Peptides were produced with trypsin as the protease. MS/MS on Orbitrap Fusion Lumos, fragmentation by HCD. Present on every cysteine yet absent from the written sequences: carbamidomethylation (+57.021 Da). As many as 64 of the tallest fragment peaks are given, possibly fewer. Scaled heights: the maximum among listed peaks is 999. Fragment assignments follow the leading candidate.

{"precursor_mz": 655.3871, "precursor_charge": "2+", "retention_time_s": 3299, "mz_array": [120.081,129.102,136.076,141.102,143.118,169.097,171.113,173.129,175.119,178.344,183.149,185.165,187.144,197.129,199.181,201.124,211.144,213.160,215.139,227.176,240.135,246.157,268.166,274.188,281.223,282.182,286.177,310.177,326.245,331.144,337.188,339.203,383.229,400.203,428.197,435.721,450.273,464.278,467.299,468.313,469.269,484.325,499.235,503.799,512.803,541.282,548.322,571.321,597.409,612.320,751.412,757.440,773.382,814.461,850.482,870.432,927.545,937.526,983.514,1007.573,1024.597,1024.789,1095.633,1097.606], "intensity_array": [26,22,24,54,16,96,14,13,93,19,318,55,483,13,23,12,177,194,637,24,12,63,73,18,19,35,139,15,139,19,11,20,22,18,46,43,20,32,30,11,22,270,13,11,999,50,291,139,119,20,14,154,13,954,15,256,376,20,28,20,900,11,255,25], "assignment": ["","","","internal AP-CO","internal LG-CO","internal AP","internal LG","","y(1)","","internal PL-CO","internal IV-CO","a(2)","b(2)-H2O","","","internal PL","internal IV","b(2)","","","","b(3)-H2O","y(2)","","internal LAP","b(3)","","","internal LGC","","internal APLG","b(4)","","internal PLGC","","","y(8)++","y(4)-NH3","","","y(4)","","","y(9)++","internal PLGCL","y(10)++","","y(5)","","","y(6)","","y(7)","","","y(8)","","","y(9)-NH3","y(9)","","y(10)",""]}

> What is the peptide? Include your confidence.
TLAPLGCLPIVR, 0.99